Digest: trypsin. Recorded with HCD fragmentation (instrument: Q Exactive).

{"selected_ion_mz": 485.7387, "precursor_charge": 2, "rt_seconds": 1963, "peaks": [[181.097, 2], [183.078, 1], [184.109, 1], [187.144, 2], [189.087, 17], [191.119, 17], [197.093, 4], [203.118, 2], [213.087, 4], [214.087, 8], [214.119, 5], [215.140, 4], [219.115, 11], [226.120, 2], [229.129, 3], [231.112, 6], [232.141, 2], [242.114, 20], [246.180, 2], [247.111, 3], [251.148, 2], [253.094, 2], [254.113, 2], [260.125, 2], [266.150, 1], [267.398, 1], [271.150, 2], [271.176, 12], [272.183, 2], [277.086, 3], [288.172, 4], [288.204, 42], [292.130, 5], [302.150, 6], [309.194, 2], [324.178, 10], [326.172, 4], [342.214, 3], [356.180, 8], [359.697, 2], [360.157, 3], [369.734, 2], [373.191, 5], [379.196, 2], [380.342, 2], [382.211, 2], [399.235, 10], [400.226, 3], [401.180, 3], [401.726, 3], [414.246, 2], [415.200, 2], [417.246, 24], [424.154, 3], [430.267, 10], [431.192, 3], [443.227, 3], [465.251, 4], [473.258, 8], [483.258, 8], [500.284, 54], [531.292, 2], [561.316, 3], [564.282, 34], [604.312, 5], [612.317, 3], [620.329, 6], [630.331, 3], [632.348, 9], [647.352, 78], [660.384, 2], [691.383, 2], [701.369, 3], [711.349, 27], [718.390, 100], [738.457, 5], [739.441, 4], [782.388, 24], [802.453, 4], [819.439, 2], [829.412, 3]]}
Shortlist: {"STAYMELR": "85%", "another sequence or form": "15%"}
Precursor error: +4.0 ppm; Explained intensity: 27%; Bonds covered: 4 of 7; Taxon: Homo sapiens; Observed mass: 969.463 Da; Residues the ladder does not order: S1-T2, Y4-M5, L7-R8
Ion assignments: 288.204: y2; 417.246: y3; 711.349: y5; 356.180: y5++; 782.388: y6; 189.087: b2; 260.125: b3; 271.176: y2-NH3; 399.235: y3-H2O; 242.114: b3-H2O; 424.154: internal YME